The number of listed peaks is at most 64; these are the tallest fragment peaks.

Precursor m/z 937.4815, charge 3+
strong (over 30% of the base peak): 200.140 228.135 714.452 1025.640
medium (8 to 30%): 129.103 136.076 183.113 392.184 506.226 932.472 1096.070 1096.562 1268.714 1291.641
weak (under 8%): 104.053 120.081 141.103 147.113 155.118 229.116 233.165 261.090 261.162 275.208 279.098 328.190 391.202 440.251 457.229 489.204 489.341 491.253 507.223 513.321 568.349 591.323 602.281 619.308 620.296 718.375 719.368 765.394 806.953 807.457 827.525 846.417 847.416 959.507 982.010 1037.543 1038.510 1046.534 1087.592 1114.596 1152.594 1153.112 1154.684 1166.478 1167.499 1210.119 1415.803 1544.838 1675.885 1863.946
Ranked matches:
1) NIYDIVEVGMMEFNEPTIPQTIKK as its M+1 isotope	90%
Modifications: none
Monoisotopic mass: 2808.4078 Da
Intensity explained: 80%
Observed mass: 2809.423 Da (M+1 peak)
Residues the ladder does not order: N1-I2, G9-M10, P16-T17, P19-Q20, T21-I22
Identified fragments:
- 147.113: y(1) +K
- 275.208: y(2) +K
- 489.341: y(4) +TI
- 714.452: y(6) +PQ
- 827.525: y(7) +I
- 1025.640: y(9) +PT
- 513.321: y(9)^2
- 1154.684: y(10) +E
- 1268.714: y(11) +N
- 1415.803: y(12) +F
- 1544.838: y(13) +E
- 1675.885: y(14) +M
- 1863.946: y(16) +GM
- 932.472: y(16)^2
- 982.010: y(17)^2 +V
- 1046.534: y(18)^2 +E
- 1096.070: y(19)^2 +V
- 1152.594: y(20)^2 +I
- 1210.119: y(21)^2 +D
- 1291.641: y(22)^2 +Y
- 228.135: b(2) +NI
- 391.202: b(3) +Y
- 506.226: b(4) +D
- 619.308: b(5) +I
- 718.375: b(6) +V
- 847.416: b(7) +E
- 129.103: y(1)-H2O
- 489.204: b(4)-NH3
- 602.281: b(5)-NH3
- 200.140: a(2)
- 261.090: ME internal
- 279.098: YD internal
- 328.190: DIV internal
- 392.184: IYD internal
- 440.251: TIPQ internal
- 457.229: DIVE internal
- 491.253: YDIV internal
- 568.349: PQTIK internal
- 104.053: imm M
- 120.081: imm F
- 136.076: imm Y

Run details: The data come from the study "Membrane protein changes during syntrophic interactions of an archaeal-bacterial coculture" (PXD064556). Organisms in this study: Nitratidesulfovibrio vulgaris str. Hildenborough and Methanococcus maripaludis S2. Protein cleavage by trypsin. Fragmentation by HCD; spectra measured on Orbitrap Exploris 480.